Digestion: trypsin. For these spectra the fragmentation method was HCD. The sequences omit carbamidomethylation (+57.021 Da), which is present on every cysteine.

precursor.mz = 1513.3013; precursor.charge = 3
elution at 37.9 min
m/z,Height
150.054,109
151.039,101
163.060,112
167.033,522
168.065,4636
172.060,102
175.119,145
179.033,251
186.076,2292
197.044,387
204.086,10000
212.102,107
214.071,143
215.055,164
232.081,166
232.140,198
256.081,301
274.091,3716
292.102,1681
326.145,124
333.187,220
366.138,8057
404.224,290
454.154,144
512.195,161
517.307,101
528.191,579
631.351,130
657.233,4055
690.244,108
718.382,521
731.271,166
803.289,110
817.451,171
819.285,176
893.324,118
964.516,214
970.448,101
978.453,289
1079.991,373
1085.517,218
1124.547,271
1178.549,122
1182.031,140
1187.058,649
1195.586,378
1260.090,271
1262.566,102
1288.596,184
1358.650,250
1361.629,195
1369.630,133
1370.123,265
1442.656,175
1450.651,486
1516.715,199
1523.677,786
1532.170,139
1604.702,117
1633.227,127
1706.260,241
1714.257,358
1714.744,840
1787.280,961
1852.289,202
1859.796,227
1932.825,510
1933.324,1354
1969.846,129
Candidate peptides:
1. ITPNNNGTYACFVSNLATGR plus an N-glycan near 2368 Da; its composition is open (confidence 0.90)
Annotation:
oxonium HexNAc-2H2O: 168.065
y1: 175.119
oxonium HexNAc-H2O: 186.076
oxonium HexNAc: 204.086
int(PN): 212.102
y2: 232.140
oxonium NeuAc-H2O: 274.091
oxonium NeuAc: 292.102
int(PNN): 326.145
y3: 333.187
oxonium HexHexNAc: 366.138
y4: 404.224
oxonium HexHexNAcFuc: 512.195
y5: 517.307
oxonium Hex2HexNAc: 528.191
y6: 631.351
oxonium HexHexNAcNeuAc: 657.233
y7: 718.382
y8: 817.451
y9: 964.516
y18^2+: 978.453
Y0^2+: 1085.517
y10: 1124.547
y11-17: 1178.549
Y1^2+: 1187.058
y11: 1195.586
Y1+Fuc^2+: 1260.090
Y2^2+: 1288.596
y12: 1358.650
Y2+Fuc^2+: 1361.629
Y3^2+: 1369.630
Y3^2+ 13C: 1370.123
y13-17: 1442.656
Y4^2+: 1450.651
y14: 1516.715